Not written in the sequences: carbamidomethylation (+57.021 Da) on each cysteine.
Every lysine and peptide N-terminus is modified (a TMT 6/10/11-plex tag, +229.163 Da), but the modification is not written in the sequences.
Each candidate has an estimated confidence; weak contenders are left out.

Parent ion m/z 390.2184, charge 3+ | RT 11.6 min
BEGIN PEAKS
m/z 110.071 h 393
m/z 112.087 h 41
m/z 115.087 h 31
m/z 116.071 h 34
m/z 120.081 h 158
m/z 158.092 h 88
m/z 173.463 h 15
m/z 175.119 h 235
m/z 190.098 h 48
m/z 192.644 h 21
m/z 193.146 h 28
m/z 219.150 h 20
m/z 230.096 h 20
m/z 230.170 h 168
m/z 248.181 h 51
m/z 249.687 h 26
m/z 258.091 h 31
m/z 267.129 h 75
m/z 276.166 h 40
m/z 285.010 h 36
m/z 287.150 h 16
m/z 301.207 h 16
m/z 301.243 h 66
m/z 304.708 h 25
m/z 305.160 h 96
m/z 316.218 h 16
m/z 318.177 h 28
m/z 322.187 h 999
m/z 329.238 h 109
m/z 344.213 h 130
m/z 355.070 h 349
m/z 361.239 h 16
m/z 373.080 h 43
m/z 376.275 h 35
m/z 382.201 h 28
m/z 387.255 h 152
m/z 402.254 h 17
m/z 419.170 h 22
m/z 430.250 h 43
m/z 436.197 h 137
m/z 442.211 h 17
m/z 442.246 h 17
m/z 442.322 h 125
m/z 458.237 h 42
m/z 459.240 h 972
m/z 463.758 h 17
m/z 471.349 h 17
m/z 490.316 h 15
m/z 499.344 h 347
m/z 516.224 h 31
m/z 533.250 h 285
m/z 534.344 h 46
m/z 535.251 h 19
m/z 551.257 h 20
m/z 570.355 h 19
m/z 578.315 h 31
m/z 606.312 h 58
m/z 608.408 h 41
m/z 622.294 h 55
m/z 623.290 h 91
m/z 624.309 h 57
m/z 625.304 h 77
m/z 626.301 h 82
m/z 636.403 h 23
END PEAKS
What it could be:
1) VLGHPCTR: 90%
Modifications: only the fixed ones; Elemental formula: C47[13C]4H86N15[15N]O13S; Calculated mass: 1167.6386 Da; Matched intensity: 35%; Backbone bonds with an ion: 7 of 7; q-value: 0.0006; Neutral mass: 1167.633 Da; Order not fixed by the main ion series: none
Peak annotations: 110.071 -> imm(H); 112.087 -> imm(R-NH3); 158.092 -> y1-NH3; 175.119 -> y1; 230.170 -> tag ion; 267.129 -> y4(2+); 276.166 -> y2; 301.243 -> a1; 329.238 -> b1; 419.170 -> y3-NH3; 436.197 -> y3; 442.322 -> b2; 471.349 -> a3; 499.344 -> b3; 516.224 -> y4-NH3; 533.250 -> y4; 608.408 -> a4; 636.403 -> b4

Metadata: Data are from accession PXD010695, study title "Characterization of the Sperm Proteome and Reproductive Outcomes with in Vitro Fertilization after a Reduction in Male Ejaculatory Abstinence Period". This sample is of Homo sapiens origin. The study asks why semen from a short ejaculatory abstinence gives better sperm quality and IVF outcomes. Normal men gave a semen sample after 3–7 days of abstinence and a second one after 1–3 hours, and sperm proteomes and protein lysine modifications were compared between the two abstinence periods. Experimental condition: material: sperm from semen; clinical group: normal. Protease used: trypsin. Spectra from Orbitrap Fusion, fragmentation method HCD.